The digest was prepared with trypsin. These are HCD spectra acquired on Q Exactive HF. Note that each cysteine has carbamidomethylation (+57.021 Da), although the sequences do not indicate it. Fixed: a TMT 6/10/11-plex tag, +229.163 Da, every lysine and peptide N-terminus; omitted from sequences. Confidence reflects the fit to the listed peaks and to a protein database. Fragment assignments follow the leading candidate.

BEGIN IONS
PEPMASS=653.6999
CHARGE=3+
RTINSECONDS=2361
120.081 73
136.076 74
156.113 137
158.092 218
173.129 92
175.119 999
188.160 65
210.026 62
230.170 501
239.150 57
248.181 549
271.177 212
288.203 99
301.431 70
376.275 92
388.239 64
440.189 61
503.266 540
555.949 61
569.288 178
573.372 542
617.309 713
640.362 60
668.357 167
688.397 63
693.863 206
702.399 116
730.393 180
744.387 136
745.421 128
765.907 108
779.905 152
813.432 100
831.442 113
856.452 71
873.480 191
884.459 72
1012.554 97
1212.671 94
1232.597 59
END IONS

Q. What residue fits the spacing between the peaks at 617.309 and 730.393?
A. The residue matching the gap of 113.084 is leucine or isoleucine (L/I), residue mass 113.084.

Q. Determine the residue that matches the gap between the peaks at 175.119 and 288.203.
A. Measured gap 113.084 versus residue mass 113.084: a match to leucine or isoleucine (L/I).

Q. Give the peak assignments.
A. 175.119 -> y1; 288.203 -> y2; 573.372 -> y5; 688.397 -> y6; 745.421 -> y7; 873.480 -> y8; 388.239 -> b2; 503.266 -> b3; 617.309 -> b4; 730.393 -> b5; 831.442 -> b6; 693.863 -> b11 2+; 744.387 -> b12 2+; 779.905 -> b13 2+; 158.092 -> y1-NH3; 271.177 -> y2-NH3; 856.452 -> y8-NH3; 1012.554 -> y9-NH3; 1212.671 -> y11-NH3; 813.432 -> b6-H2O; 702.399 -> a5; 230.170 -> whole tag

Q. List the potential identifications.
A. GTDNITVRQGDTAILR
Probability: 99%